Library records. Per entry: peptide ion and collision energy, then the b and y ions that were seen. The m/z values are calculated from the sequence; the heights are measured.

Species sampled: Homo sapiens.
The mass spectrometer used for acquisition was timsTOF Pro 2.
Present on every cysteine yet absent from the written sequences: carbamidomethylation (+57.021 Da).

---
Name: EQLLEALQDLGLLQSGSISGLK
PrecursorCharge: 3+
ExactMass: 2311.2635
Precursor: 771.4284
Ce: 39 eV
mz: [258.108, 371.193, 438.743, 484.277, 495.285, 517.334, 551.827, 580.338, 604.366, 613.319, 661.388, 684.356, 694.393, 748.420, 758.422, 797.440, 814.965, 876.479, 925.499, 971.546, 989.563, 1040.526, 1102.647, 1153.610, 1159.668, 1210.631, 1272.752, 1323.715, 1387.779, 1515.838]
y: [49, 59, 63, 42, 71, 42, 81, 77, 67, 43, 100, 76, 62, 58, 68, 35, 42, 57, 30, 29, 65, 54, 12, 35, 24, 35, 23, 34, 26, 21]
assignment: ["b2", "b3", "y9^2", "b4", "y10^2", "y5", "y11^2", "y12^2", "y6", "b5", "y7", "b6", "y14^2", "y8", "y15^2", "b7", "y16^2", "y9", "b8", "y19^2", "y10", "b9", "y11", "b10", "y12", "b11", "y13", "b12", "y14", "y15"]

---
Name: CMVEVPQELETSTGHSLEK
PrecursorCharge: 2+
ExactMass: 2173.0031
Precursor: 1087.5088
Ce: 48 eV
mz: [391.147, 476.271, 520.189, 619.258, 670.352, 959.479, 973.412, 1088.522, 1201.606, 1555.760, 1654.828]
y: [41, 78, 100, 78, 81, 19, 62, 77, 77, 62, 13]
assignment: ["b3", "y4", "b4", "b5", "y6", "y9", "b8", "y10", "y11", "y14", "y15"]

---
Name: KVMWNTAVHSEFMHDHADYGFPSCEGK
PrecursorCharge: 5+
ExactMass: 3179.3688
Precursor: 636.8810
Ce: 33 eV
mz: [204.134, 333.177, 339.150, 493.208, 534.276, 545.290, 577.792, 580.240, 580.240, 642.314, 659.333, 677.292, 715.848, 760.381, 781.368, 824.361, 831.418, 881.382, 907.411, 930.487, 975.941, 1044.446, 1057.423, 1067.546, 1068.973, 1179.015]
y: [17, 15, 21, 18, 28, 14, 13, 22, 34, 12, 7, 100, 28, 8, 14, 12, 11, 7, 34, 8, 7, 10, 12, 15, 18, 14]
assignment: ["y2", "y3", "y6^2", "y4", "b9^2", "b4", "b10^2", "y5", "y10^2", "b11^2", "b5", "y6", "b12^2", "b6", "b13^2", "y7", "b7", "y8", "b15^2", "b8", "b16^2", "y9", "y18^2", "b9", "b18^2", "b20^2"]

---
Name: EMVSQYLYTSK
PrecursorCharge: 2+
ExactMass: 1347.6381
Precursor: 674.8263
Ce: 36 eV
mz: [261.090, 335.193, 498.256, 611.340, 738.313, 774.403, 902.462, 989.494, 1088.562]
y: [57, 96, 74, 63, 96, 100, 48, 92, 67]
assignment: ["b2", "y3", "y4", "y5", "b6", "y6", "y7", "y8", "y9"]

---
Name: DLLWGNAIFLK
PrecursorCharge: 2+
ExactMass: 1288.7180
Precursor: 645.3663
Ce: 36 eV
mz: [229.118, 342.202, 407.265, 520.349, 528.282, 585.303, 591.386, 699.346, 705.429, 762.451, 770.383, 883.467, 948.530, 1061.614]
y: [33, 24, 23, 12, 17, 27, 22, 21, 48, 89, 13, 7, 100, 19]
assignment: ["b2", "b3", "y3", "y4", "b4", "b5", "y5", "b6", "y6", "y7", "b7", "b8", "y8", "y9"]

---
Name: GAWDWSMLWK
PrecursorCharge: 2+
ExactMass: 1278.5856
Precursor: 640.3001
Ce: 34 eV
mz: [333.192, 430.172, 446.276, 577.317, 616.251, 664.349, 703.283, 834.324, 850.428, 947.408, 965.455, 1151.534]
y: [68, 26, 95, 98, 27, 83, 6, 62, 100, 45, 37, 35]
assignment: ["y2", "b4", "y3", "y4", "b5", "y5", "b6", "b7", "y6", "b8", "y7", "y8"]

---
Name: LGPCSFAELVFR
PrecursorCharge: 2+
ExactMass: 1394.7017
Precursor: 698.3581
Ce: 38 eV
mz: [322.187, 421.256, 428.196, 534.340, 662.297, 663.382, 733.334, 734.420, 881.488, 968.520, 1074.529, 1128.551, 1221.597, 1225.603, 1282.625]
y: [41, 29, 36, 23, 17, 25, 15, 86, 100, 39, 6, 35, 10, 17, 11]
assignment: ["y2", "y3", "b4", "y4", "b6", "y5", "b7", "y6", "y7", "y8", "b10", "y9", "b11", "y10", "y11"]

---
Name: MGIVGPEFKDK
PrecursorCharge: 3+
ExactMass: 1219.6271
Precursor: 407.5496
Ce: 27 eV
mz: [302.153, 390.235, 410.714, 460.248, 537.303, 545.301, 666.346, 763.398, 820.420, 919.488]
y: [83, 83, 31, 54, 79, 66, 63, 85, 100, 55]
assignment: ["b3", "y3", "y7^2", "y8^2", "y4", "y10^2", "y5", "y6", "y7", "y8"]

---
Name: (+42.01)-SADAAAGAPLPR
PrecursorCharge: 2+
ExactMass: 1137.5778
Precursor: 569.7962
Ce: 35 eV
mz: [272.172, 316.114, 387.151, 458.188, 482.309, 529.225, 586.247, 610.367, 681.404, 752.441, 823.478, 938.505]
y: [100, 45, 84, 30, 60, 62, 40, 92, 77, 53, 62, 6]
assignment: ["y2", "b3", "b4", "b5", "y4", "b6", "b7", "y6", "y7", "y8", "y9", "y10"]